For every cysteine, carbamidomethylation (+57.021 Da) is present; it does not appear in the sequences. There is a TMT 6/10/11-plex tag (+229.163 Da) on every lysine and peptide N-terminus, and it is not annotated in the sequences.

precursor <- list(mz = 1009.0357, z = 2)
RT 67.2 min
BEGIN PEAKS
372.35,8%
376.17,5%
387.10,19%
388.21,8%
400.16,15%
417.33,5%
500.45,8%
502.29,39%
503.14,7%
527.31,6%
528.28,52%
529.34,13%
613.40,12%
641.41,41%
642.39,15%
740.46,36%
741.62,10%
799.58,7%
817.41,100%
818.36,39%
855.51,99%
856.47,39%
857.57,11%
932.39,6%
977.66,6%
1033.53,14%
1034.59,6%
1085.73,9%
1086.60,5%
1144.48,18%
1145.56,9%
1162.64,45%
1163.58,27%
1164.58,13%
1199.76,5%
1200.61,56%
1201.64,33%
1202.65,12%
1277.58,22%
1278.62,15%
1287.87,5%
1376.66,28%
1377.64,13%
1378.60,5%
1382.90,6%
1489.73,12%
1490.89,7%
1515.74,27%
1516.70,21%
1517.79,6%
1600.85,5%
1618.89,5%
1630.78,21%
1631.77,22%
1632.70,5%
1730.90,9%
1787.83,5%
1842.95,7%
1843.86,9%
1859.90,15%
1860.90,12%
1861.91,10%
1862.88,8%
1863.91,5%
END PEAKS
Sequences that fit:
1. GLQIVDETDSLDDVLR - confident
Modified residues: only the fixed ones | Elemental formula: C83[13C]4H146N21[15N]O32 | Calculated monoisotopic mass: 2016.0578 Da | Backbone bonds with an ion: 12 of 15 | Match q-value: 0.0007 | From protein: CNNM transmembrane domain-containing protein (PCAL00307_LOCUS6428, A0A7S3ZR18) | Protein positions: 310-325 | Organism: Pelagomonas calceolata | Order not fixed by the main ion series: S10-D12, V14-L15
Fragment annotation:
ion	m/z
a(2)	372.35
y(3)	387.10
b(2)	400.16
a(3)	500.45
y(4)	502.29
y(4) isotope	503.14
b(3)	528.28
b(3) isotope	529.34
a(4)	613.40
b(4)	641.41
b(4) isotope	642.39
b(5)	740.46
b(5) isotope	741.62
y(7)	817.41
y(7) isotope	818.36
b(6)	855.51
b(6) isotope	856.47
y(8)	932.39
y(9)	1033.53
y(9) isotope	1034.59
b(8)	1085.73
b(8) isotope	1086.60
y(10)-H2O	1144.48
y(10)	1162.64
y(10) isotope	1163.58
b(9)	1200.61
b(9) isotope	1201.64
y(11)	1277.58
y(11) isotope	1278.62
y(12)	1376.66
y(12) isotope	1377.64
y(13)	1489.73
y(13) isotope	1490.89
b(12)	1515.74
b(12) isotope	1516.70
y(14)-NH3	1600.85
b(13)	1630.78
b(13) isotope	1631.77
y(15)	1730.90
b(15)	1842.95
b(15) isotope	1843.86

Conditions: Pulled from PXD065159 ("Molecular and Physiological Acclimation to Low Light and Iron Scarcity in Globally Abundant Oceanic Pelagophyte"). Sampled organism(s): Pelagomonas calceolata. The sample: strain: CCMP1756; material: cells; medium: Aquil synthetic seawater; mixed conditions: iron replete, deplete and resupply at high and low light, day and night, plus pooled reference; fraction: 3. The sample was digested using trypsin. Instrument = LTQ Orbitrap Velos; fragmentation = CID. Expect fragment mass errors of up to 0.5 m/z.